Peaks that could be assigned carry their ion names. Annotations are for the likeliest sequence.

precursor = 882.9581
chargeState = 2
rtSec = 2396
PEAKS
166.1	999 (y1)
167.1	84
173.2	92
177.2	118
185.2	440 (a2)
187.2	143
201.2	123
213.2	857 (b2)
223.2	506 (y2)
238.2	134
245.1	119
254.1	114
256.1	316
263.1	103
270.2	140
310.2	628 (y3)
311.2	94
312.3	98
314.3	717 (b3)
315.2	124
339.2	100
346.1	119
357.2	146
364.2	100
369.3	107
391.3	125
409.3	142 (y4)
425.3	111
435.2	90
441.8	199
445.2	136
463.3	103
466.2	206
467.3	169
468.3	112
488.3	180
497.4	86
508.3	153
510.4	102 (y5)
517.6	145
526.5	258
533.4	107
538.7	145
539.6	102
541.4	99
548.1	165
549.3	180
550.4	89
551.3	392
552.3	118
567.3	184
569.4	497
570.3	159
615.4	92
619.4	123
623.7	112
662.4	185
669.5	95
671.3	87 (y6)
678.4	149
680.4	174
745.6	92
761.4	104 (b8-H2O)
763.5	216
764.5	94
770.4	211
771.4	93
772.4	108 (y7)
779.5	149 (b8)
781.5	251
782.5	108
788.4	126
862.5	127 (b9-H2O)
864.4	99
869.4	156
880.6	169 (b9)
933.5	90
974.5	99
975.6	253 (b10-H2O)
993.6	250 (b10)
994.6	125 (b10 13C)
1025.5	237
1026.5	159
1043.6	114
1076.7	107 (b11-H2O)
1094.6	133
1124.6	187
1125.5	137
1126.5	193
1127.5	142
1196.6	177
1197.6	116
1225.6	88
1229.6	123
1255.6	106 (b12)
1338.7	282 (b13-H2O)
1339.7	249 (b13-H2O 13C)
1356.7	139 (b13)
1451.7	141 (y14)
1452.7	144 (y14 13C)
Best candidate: LVTPTPGLTLTC[+58.0055]TVSGF
Match probability: 80%
Not ruled out: LVTPTGPLTLTC[+58.0055]TVSGF (15%)

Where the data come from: Digestion enzyme: trypsin. Tandem mass spectra were obtained on Orbitrap Fusion Lumos by means of HCD fragmentation. Fragment masses are of low resolution, good to about 0.5 m/z.